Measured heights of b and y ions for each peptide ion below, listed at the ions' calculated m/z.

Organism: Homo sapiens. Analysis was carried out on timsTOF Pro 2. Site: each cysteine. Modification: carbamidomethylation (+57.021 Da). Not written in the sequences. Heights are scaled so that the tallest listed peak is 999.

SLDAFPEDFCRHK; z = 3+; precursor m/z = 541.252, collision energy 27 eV
316.150(186) [b3] 544.751(191) [y8^2+] 600.303(135) [y4] 618.285(117) [y9^2+] 653.803(181) [y10^2+]
711.317(999) [y11^2+] 747.372(89) [y5] 767.859(191) [y12^2+] 862.399(76) [y6] 991.441(115) [y7]
1088.494(143) [y8]

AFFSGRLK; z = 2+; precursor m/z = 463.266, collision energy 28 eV
219.113(110) [b2] 416.298(154) [y3] 473.319(383) [y4] 560.352(912) [y5] 666.336(152) [b6]
707.420(999) [y6] 854.488(164) [y7]

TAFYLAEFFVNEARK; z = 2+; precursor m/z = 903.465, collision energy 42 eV
303.214(258) [y2] 320.160(412) [b3] 374.251(105) [y3] 483.224(722) [b4] 503.294(292) [y4]
596.308(507) [b5] 617.337(612) [y5] 667.345(593) [b6] 716.405(584) [y6] 796.388(692) [b7]
863.473(609) [y7] 943.456(111) [b8] 1010.542(658) [y8] 1090.524(369) [b9] 1139.584(999) [y9]
1189.593(209) [b10] 1210.621(845) [y10] 1323.706(283) [y11] 1486.769(206) [y12]

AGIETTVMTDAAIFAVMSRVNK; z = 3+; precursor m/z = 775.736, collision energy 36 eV
242.150(274) [b3] 360.224(255) [y3] 371.193(656) [b4] 472.240(514) [b5] 526.289(158) [y9^2+]
582.832(457) [y10^2+] 603.357(287) [y5] 618.350(422) [y11^2+] 672.356(306) [b7] 711.382(259) [y13^2+]
734.398(192) [y6] 761.906(492) [y14^2+] 803.397(180) [b8] 827.426(716) [y15^2+] 833.466(328) [y7]
876.960(999) [y16^2+] 904.444(337) [b9] 904.503(375) [y8] 927.484(243) [y17^2+] 978.008(687) [y18^2+]
983.492(240) [b19^2+] 1042.529(435) [y19^2+] 1051.572(300) [y9] 1099.071(306) [y20^2+] 1161.546(167) [b12]
1164.656(293) [y10] 1235.693(192) [y11] 1274.630(240) [b13] 1306.730(255) [y12] 1522.805(246) [y14]

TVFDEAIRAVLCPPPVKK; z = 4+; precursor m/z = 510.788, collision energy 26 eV
348.192(640) [b3] 471.329(843) [y4] 568.382(359) [y5] 663.298(203) [b6] 665.434(999) [y6]
724.942(588) [y13^2+] 789.463(484) [y14^2+] 825.465(239) [y7] 846.977(479) [y15^2+] 920.511(421) [y16^2+]
932.484(151) [b8] 1102.589(130) [b10]

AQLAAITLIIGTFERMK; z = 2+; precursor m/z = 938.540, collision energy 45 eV
313.187(541) [b3] 384.224(541) [b4] 455.261(596) [b5] 563.297(558) [y4] 568.345(635) [b6]
669.393(276) [b7] 710.365(541) [y5] 782.477(375) [b8] 811.413(502) [y6] 868.435(999) [y7]
895.561(304) [b9] 981.519(469) [y8] 1008.645(508) [b10] 1065.667(502) [b11] 1094.603(591) [y9]
1207.687(502) [y10] 1308.734(248) [y11] 1421.818(304) [y12] 1492.856(414) [y13] 1563.893(193) [y14]

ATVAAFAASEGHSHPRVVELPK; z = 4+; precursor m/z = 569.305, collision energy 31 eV
561.303(689) [b6] 581.341(493) [y10^2+] 585.361(41) [y5] 632.340(260) [b7] 649.870(534) [y11^2+]
678.381(383) [y12^2+] 684.429(333) [y6] 742.902(461) [y13^2+] 786.418(524) [y14^2+] 790.409(447) [b9]
821.937(999) [y15^2+] 845.426(511) [b17^2+] 857.455(776) [y16^2+] 930.989(702) [y17^2+] 937.583(315) [y8]
959.482(429) [b19^2+] 966.508(429) [y18^2+] 1002.026(351) [y19^2+] 1161.674(41) [y10] 1298.733(169) [y11]
1642.866(150) [y15]

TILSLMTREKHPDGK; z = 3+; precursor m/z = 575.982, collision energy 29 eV
204.134(189) [y2] 215.139(164) [b2] 328.223(104) [b3] 416.214(239) [y4] 553.273(165) [y5]
587.337(143) [b10^2+] 599.803(115) [y10^2+] 655.866(96) [b11^2+] 656.346(140) [y11^2+] 699.862(329) [y12^2+]
756.404(999) [y13^2+] 760.427(83) [b7] 761.906(183) [b13^2+] 810.410(70) [y7] 812.946(128) [y14^2+]
1045.571(113) [b9] 1173.666(99) [b10]

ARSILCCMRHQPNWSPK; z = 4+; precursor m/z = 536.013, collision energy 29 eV
228.146(101) [b2] 244.166(112) [y2] 271.176(116) [b5^2+] 315.178(85) [b3] 331.198(62) [y3]
351.192(157) [b6^2+] 364.690(165) [y6^2+] 428.262(823) [b4] 428.719(131) [y7^2+] 497.249(131) [y8^2+]
517.277(179) [y4] 541.346(446) [b5] 574.778(351) [b9^2+] 575.299(114) [y9^2+] 631.320(210) [y5]
640.819(214) [y10^2+] 643.307(947) [b10^2+] 701.376(197) [b6] 707.337(818) [b11^2+] 720.835(189) [y11^2+]
728.373(999) [y6] 755.863(79) [b12^2+] 800.850(355) [y12^2+] 812.885(203) [b13^2+] 856.431(136) [y7]
857.392(160) [y13^2+] 861.407(164) [b7] 905.924(76) [b14^2+] 913.934(81) [y14^2+] 949.440(86) [b15^2+]
992.447(51) [b8] 993.490(89) [y8] 1148.549(127) [b9]

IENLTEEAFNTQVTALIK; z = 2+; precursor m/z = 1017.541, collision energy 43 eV
243.134(805) [b2] 260.197(506) [y2] 357.177(520) [b3] 373.281(638) [y3] 444.318(541) [y4]
470.261(506) [b4] 545.366(534) [y5] 571.309(611) [b5] 644.434(590) [y6] 700.351(825) [b6]
772.493(291) [y7] 829.394(999) [b7] 873.540(541) [y8] 900.431(631) [b8] 987.583(618) [y9]
1047.499(340) [b9] 1134.652(770) [y10] 1161.542(472) [b10] 1205.689(486) [y11] 1262.590(479) [b11]
1334.731(291) [y12] 1390.649(451) [b12] 1463.774(520) [y13] 1489.717(305) [b13] 1590.765(479) [b14]

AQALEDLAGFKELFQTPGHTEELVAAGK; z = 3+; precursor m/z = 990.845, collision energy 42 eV
346.208(611) [y4] 604.817(701) [y12^2+] 628.294(470) [b6] 637.325(559) [b12^2+] 655.341(954) [y13^2+]
719.370(999) [y14^2+] 767.401(567) [b14^2+] 792.904(567) [y15^2+] 831.430(924) [b15^2+] 849.446(649) [y16^2+]
869.436(395) [b9] 881.954(686) [b16^2+] 917.494(365) [y9] 958.991(656) [b18^2+] 1051.549(634) [y19^2+]
1080.060(515) [y20^2+] 1115.579(440) [y21^2+] 1208.627(358) [y12] 1229.634(656) [y23^2+] 1294.156(693) [y24^2+]
1350.698(649) [y25^2+] 1386.726(604) [b13] 1412.711(589) [b27^2+]

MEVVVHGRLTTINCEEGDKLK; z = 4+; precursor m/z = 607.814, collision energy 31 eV
261.090(644) [b2] 280.674(896) [y5^2+] 360.159(725) [b3] 388.292(555) [y3] 459.227(814) [b4]
503.319(592) [y4] 546.753(969) [y9^2+] 558.296(74) [b5] 560.340(614) [y5] 561.808(688) [b10^2+]
603.295(688) [y10^2+] 612.332(637) [b11^2+] 668.874(400) [b12^2+] 689.383(703) [y6] 725.895(540) [b13^2+]
805.911(696) [b14^2+] 818.425(437) [y7] 867.446(821) [y15^2+] 870.432(363) [b15^2+] 935.976(651) [y16^2+]
963.464(725) [b17^2+] 978.456(999) [y8] 985.510(903) [y17^2+] 1035.044(503) [y18^2+] 1085.025(340) [b19^2+]
1092.499(599) [y9] 1205.583(740) [y10]

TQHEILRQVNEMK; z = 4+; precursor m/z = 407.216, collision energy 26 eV
230.114(999) [b2] 367.172(871) [b3] 496.215(819) [b4] 509.279(897) [y8^2+] 521.239(768) [y4]
565.821(956) [y9^2+] 609.299(529) [b5] 748.366(734) [y6] 878.484(435) [b7] 1006.543(521) [b8]
1130.635(598) [y9]